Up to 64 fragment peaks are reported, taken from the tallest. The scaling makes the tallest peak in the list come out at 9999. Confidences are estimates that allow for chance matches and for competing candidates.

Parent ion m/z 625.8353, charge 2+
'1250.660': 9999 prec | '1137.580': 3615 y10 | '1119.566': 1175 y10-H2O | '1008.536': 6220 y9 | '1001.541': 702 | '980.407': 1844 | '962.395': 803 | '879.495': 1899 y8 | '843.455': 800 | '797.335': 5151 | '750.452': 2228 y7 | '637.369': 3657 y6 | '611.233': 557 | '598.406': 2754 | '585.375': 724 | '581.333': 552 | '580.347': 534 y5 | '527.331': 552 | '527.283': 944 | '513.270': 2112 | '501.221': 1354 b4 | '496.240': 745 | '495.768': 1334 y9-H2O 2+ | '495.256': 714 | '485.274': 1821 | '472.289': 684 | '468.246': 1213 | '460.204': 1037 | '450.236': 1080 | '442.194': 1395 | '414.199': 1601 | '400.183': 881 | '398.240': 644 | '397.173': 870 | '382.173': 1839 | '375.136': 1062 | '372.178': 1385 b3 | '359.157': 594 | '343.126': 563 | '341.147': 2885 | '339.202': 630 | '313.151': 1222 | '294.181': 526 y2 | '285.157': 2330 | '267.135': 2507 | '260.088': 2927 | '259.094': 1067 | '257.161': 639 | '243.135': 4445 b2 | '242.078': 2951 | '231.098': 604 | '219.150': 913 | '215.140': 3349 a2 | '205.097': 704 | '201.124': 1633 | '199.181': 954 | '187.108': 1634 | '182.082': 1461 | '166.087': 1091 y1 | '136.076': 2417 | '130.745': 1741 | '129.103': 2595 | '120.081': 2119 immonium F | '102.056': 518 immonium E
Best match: IEEELGSKAKF
Reliability: 0.99
Also possible: none found
Elemental formula: C56H91N13O19 | Error: +0.5 ppm | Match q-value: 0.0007 | Species: Homo sapiens | Observed mass: 1249.656 Da

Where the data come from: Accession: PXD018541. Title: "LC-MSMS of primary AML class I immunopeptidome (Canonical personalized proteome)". Organism of origin: Homo sapiens. Prep note: protease digestion skipped. Acquired on Q Exactive HF.